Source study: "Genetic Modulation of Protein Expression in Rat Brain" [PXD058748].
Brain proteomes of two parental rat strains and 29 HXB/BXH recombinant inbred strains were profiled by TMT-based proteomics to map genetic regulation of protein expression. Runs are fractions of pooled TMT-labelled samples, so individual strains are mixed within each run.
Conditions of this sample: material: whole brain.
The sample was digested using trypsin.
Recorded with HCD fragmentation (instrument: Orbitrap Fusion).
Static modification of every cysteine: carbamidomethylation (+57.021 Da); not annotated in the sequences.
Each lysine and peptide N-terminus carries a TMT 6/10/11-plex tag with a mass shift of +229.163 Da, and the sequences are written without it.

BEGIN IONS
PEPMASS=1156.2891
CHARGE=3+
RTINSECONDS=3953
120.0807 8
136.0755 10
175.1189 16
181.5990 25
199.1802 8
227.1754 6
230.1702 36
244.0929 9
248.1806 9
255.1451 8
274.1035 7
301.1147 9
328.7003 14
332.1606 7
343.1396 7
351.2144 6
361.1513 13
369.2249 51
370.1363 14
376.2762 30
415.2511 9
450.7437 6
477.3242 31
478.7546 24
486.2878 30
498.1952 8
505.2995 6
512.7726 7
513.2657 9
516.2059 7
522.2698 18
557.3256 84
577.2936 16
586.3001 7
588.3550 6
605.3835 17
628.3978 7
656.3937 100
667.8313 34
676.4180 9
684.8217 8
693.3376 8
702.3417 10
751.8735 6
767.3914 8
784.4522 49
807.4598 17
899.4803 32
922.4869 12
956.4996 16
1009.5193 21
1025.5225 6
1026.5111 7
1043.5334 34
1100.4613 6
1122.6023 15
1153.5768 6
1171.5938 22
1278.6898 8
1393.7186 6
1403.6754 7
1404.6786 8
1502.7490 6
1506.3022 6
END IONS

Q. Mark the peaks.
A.
376.2762	y1
477.3242	y2
605.3835	y3
676.4180	y4
807.4598	y5
922.4869	y6
1009.5193	y7
1122.6023	y8
1278.6898	y10
1393.7186	y11
415.2511	b2
486.2878	b3
557.3256	b4
656.3937	b5
784.4522	b6
899.4803	b7
956.4996	b8
1043.5334	b9
1171.5938	b10
588.3550	y3-NH3
1025.5225	b9-H2O
1026.5111	b9-NH3
1153.5768	b10-H2O
1403.6754	b12-H2O
1502.7490	b13-H2O
628.3978	a5
199.1802	internal LL-CO
227.1754	internal LL
244.0929	internal QD
274.1035	internal TDG
301.1147	internal QDG
136.0755	Y immonium
230.1702	tag ion
1404.6786	b12-H2O+i

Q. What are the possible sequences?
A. {"NAAAVQDGSQYSVLLIITDGVISDMAQTK": 0.99}

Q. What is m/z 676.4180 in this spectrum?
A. Peak at m/z 676.4180, assigned y4: the last 4 residues (AQTK), charge 1+.

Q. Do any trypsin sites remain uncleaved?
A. Missed cleavages: none.